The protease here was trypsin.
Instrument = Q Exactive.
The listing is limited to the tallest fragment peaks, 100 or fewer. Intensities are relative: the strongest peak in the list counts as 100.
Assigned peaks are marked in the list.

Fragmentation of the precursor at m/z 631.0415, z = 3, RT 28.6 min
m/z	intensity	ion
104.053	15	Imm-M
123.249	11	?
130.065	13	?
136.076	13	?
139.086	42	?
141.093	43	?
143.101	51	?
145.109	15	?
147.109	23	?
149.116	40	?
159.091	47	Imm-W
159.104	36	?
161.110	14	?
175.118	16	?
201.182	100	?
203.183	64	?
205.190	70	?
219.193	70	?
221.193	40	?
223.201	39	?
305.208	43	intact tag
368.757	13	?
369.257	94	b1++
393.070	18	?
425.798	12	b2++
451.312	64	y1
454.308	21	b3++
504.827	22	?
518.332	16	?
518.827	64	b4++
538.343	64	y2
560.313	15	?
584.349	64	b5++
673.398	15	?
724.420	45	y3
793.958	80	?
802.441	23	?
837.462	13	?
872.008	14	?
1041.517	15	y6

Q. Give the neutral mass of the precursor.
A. That works out to 1890.103 Da: (m/z − 1.00728) × 3.

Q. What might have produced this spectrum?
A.
  [+304.2054]-K[+304.2054]LGEMWSK[+304.2054] (confidence 0.99)